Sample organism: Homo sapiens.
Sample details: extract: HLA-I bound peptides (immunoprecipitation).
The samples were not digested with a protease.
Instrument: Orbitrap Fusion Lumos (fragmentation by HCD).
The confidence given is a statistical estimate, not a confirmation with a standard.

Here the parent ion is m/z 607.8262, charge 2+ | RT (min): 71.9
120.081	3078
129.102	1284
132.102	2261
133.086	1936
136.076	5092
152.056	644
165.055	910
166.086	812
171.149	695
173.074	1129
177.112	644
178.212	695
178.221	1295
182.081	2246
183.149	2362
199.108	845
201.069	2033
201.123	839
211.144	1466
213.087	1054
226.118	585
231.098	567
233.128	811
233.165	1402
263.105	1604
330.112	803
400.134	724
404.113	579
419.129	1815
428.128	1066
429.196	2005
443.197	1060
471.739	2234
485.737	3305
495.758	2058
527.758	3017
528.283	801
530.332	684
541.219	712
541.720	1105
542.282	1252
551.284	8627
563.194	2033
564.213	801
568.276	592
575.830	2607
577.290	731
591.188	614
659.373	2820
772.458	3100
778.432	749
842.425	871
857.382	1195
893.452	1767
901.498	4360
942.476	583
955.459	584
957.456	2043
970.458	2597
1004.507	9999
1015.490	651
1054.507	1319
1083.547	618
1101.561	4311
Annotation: [(132.10, "y1"), (173.07, "internal-PC-CO"), (183.15, "a2"), (201.07, "internal-PC"), (211.14, "b2"), (330.11, "internal-PCE"), (443.20, "b4"), (485.74, "b8²⁺"), (530.33, "y4"), (542.28, "b9²⁺"), (551.28, "y9²⁺"), (659.37, "y5"), (772.46, "y6"), (901.50, "y7"), (942.48, "a8"), (970.46, "b8"), (1004.51, "y8"), (1083.55, "b9"), (1101.56, "y9")]
Proposed sequence: LPCEIEREIL - 99%
Modified residues: none
Chemical formula: C53H91N13O17S
Error: +0.2 ppm
Share of listed intensity explained: 47%
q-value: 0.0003
Measured neutral mass: 1213.638 Da